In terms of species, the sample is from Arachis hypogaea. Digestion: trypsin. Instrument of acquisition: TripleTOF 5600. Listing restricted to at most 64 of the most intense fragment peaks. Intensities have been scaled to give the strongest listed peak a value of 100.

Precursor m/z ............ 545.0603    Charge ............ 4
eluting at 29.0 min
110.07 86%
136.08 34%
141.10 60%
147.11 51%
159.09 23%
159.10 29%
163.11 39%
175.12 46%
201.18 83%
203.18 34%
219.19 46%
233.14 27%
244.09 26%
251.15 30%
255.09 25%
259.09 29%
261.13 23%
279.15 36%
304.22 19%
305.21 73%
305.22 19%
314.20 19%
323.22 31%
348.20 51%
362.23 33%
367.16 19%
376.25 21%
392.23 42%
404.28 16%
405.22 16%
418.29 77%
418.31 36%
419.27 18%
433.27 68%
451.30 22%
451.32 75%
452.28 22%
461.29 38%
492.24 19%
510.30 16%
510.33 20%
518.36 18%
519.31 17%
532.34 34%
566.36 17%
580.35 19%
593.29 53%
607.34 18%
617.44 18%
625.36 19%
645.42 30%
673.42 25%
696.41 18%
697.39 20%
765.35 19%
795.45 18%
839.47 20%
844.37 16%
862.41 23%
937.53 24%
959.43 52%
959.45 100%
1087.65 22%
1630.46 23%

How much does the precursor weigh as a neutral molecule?
First m/z − 1.00728, then × 4: 2176.212 Da.

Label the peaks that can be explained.
405.22 y3 +TER; 492.24 y4 +S; 593.29 y5 +T; 765.35 y7 +GD; 959.45 y9 +PP; 418.29 b1 +(itraq8)-I; 645.42 b3 +QV; 937.53 b15++; 844.37 y8-H2O; 518.36 a2; 617.44 a3; 348.20 internal PLH; 367.16 internal PPGD; 461.29 internal IPLH; 110.07 immonium H

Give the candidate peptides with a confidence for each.
(itraq8)-IQVIPLHLPPGDTSTER, 0.99

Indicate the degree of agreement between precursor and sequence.
From the calculated m/z, 545.0612, an error of -1.7 ppm follows.